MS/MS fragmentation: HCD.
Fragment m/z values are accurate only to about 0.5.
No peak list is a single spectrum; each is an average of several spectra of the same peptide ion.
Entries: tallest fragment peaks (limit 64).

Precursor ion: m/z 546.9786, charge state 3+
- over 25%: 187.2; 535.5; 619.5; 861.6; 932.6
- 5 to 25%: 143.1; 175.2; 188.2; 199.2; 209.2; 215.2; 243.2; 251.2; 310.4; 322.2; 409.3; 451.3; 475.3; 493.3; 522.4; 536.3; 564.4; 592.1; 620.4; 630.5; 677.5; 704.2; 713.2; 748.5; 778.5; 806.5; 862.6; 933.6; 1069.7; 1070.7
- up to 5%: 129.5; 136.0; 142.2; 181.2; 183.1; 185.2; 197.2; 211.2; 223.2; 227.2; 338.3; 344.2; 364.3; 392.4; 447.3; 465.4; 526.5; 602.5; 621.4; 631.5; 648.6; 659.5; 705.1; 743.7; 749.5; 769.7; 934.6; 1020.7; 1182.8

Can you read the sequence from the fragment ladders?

The 3+ precursor ion, m/z 546.9786, has neutral mass 1637.914 Da.

From a start of water plus a proton (19.018), the y ions read from the C-terminal end:
y1 175.2: +156.2 = R
y2 338.3: +163.1 = Y
y3 409.3: +71.0 = A
y4 522.4: +113.1 = L/I
y5 619.5: +97.1 = P
y6 748.5: +129.0 = E
y7 861.6: +113.1 = L/I
y8 932.6: +71.0 = A
y9 1069.7: +137.1 = H
y10 1182.8: +113.1 = L/I
Gap from the last y ion to MH+: 456.1 = a stretch that the mass alone does not identify

Stepping through the b ions from the N-terminus, beginning from a proton (1.007):
b2 215.2: +214.2 = a gap consistent with D + V, or L/I + T
b3 344.2: +129.0 = E
b(n) 778.5: +434.3 = a stretch that the mass alone does not identify
b(n) 1020.7: +242.2 = a gap consistent with E + L/I, or K/Q + N

The complement of y 1182.8 lies 112.9 from b 344.2: L/I

That gives [214.2 Da]ELLHALEPLAYR; these steps do not settle the rest. Any L could be I.

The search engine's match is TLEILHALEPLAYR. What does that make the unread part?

Gap 214.2 -> TL (214.132)
Calculated mass 1637.914 Da; observed 1637.914 Da.

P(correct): 99%
Peaks accounted for:
- y_1, 175.2
- y_2, 338.3
- y_3, 409.3
- y_4, 522.4
- y_5, 619.5
- y_5++, 310.4
- y_6, 748.5
- y_7, 861.6
- y_8, 932.6
- y_9, 1069.7
- y_9++, 535.5
- y_10, 1182.8
- y_10++, 592.1
- y_11++, 648.6
- y_12++, 713.2
- y_13++, 769.7
- b_2, 215.2
- b_3, 344.2
- b_7, 778.5
- b_9, 1020.7
- y_3-NH3, 392.4
- y_5-NH3, 602.5
- y_12-H2O++, 704.2
- b_2-H2O, 197.2
- a_2, 187.2
- y_5 isotope, 620.4
- y_6 isotope, 749.5
- y_7 isotope, 862.6
- y_8 isotope, 933.6
- y_9 isotope, 1070.7